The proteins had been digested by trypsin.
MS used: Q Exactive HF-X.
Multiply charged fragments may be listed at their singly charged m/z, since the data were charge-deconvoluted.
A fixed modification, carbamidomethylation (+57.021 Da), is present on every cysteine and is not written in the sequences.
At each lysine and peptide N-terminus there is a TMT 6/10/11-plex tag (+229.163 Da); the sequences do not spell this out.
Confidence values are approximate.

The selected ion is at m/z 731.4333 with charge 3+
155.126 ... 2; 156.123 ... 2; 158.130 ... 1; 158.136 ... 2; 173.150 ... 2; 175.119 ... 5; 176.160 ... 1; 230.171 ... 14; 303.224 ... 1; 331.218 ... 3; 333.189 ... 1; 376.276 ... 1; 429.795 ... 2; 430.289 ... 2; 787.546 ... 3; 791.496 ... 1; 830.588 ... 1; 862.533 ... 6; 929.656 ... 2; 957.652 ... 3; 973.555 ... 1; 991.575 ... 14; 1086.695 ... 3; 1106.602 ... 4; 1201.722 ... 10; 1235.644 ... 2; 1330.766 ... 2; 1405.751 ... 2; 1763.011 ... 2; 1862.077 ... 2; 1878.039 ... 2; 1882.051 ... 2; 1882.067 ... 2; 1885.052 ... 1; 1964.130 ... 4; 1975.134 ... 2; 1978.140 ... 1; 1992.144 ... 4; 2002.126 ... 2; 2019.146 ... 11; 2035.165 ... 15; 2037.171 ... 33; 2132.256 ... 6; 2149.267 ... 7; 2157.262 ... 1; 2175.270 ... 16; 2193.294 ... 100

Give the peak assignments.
{"y1 +R": 175.119, "y3 +GT": 333.189, "y5 +TK": 791.496, "y6 +A": 862.533, "y7 +E": 991.575, "y8 +D": 1106.602, "y9 +E": 1235.644, "y11 +AV": 1405.751, "y12 +K": 1763.011, "y13 +V": 1862.077, "b1 +T": 331.218, "b2 +V": 430.289, "b3 +K": 787.546, "b4(2+) +A": 429.795, "b5 +V": 957.652, "b6 +E": 1086.695, "b7 +D": 1201.722, "b8 +E": 1330.766, "a1": 303.224, "a5": 929.656, "whole tag": 230.171}

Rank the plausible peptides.
TVKAVEDEATKGTR
Match probability: 99%

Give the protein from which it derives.
Talin-1 (TLN1, Q9Y490), residues 2131 to 2144.